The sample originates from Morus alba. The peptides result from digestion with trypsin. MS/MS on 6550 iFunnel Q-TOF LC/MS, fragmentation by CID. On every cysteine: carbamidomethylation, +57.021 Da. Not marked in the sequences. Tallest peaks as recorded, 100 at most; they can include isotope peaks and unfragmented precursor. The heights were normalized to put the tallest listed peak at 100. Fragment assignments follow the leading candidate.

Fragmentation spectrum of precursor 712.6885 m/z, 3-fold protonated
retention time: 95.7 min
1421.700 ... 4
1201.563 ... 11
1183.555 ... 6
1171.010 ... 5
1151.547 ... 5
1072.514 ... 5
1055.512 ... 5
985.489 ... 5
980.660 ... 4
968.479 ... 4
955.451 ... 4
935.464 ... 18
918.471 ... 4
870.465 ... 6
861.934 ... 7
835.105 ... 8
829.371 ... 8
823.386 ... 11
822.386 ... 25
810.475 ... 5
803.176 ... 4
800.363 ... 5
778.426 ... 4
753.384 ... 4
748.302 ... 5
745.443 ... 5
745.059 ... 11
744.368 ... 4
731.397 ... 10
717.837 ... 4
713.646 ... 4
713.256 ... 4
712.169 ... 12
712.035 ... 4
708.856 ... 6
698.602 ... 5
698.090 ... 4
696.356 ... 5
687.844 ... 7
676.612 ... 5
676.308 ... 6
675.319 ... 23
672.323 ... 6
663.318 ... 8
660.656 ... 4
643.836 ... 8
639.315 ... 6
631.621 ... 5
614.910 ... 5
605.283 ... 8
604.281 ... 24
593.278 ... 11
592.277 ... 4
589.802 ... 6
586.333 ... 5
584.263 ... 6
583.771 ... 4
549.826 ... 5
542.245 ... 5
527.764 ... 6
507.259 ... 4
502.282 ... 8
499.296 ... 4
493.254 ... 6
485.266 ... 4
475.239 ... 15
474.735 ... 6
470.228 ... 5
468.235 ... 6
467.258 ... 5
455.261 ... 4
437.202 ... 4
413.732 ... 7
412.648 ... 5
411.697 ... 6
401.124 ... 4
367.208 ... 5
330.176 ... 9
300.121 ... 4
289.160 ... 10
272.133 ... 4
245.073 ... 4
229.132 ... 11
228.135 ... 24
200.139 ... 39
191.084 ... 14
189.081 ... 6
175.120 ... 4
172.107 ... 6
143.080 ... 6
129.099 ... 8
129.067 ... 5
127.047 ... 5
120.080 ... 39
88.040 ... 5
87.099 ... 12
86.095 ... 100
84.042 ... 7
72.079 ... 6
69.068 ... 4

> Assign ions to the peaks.
86.10: imm. L/I, 120.08: imm. F, 200.14: a2, 822.39: y6, 228.14: b2, 604.28: y4, 675.32: y5, 935.46: y7, 475.24: y3, 87.10: imm. L/I iso1, 823.39: y6 iso1, 1201.56: b12, 289.16: y2, 605.28: y4 iso1, 1183.56: b12-H2O, 639.32: b7-NH3, 411.70: y6++, 468.24: y7++, 1151.55: y9, 985.49: b10, 1072.51: b11, 455.26: b5, 272.13: y2-NH3, 175.12: y1

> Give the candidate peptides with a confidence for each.
NIGGLSNSELSEIFAEWNR (confidence 0.99)

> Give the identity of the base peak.
The m/z 86.095 peak is imm. L/I, meaning the immonium ion of leucine or isoleucine.

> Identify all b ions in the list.
b2, b5, b10, b11 and b12.

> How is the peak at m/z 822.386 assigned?
Peak m/z 822.386 -> y6: the last 6 residues (FAEWNR), charge 1+.